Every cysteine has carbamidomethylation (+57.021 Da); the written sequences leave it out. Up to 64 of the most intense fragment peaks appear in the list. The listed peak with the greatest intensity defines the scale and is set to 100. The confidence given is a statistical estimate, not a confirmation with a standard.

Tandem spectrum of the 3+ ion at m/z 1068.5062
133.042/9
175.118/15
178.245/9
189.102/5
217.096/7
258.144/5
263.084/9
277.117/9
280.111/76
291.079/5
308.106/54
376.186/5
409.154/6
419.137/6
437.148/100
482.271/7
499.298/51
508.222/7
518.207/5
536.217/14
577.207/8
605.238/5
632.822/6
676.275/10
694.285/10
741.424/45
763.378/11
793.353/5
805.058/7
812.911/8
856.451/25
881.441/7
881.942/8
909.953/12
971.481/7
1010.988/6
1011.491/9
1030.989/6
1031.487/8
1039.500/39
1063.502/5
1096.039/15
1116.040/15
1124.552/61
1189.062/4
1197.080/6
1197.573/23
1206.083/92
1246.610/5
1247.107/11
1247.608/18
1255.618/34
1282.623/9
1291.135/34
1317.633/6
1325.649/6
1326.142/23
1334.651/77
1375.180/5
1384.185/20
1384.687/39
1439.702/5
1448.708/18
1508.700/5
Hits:
* CFEVSAVYGLGW[Oxidation]GHVFNHRDDLEPINR | 90%
Mods: oxidation on W12 | Monoisotopic mass: 3202.5043 Da | Intensity explained: 94% | Cleavages seen: 20 of 26 | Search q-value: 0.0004
Annotated peaks:
133.042,a1
175.118,y1
258.144,int(VSA)
277.117,int(FE)
280.111,a2
308.106,b2
376.186,int(FEV)
409.154,a3
419.137,b3-18
437.148,b3
482.271,y4-17
499.298,y4
508.222,a4
518.207,b4-18
536.217,b4
605.238,b5-18
632.822,y10^2
676.275,b6-18
694.285,b6
741.424,y6
763.378,y12^2
793.353,b7
812.911,y13^2
856.451,y7
881.441,y14^2
881.942,y14^2 M+1
909.953,y15^2
971.481,y8
1010.988,y16^2
1011.491,y16^2 M+1
1030.989,y17-17^2
1031.487,y17-17^2 M+1
1039.500,y17^2
1096.039,y18^2
1116.040,y19-17^2
1124.552,y19^2
1197.080,y20-18^2
1197.573,y20-17^2
1206.083,y20^2
1247.107,y21-17^2
1247.608,y10-17
1255.618,y21^2
1282.623,y22-17^2
1291.135,y22^2
1325.649,y23-18^2
1326.142,y23-17^2
1334.651,y23^2
1375.180,y24-18^2
1384.185,y24^2
1384.687,y24^2 M+1
1439.702,y25-18^2
1448.708,y25^2

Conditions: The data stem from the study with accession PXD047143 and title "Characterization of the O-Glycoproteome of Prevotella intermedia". The sample comes from Prevotella intermedia ATCC 25611 = DSM 20706. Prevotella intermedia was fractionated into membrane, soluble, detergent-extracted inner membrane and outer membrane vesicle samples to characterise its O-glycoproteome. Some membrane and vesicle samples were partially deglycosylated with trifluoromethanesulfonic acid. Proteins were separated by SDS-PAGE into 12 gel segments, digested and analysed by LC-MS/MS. Recorded for this sample: strain: ATCC 25611. Protein cleavage by trypsin. These spectra were measured on Orbitrap Fusion Lumos.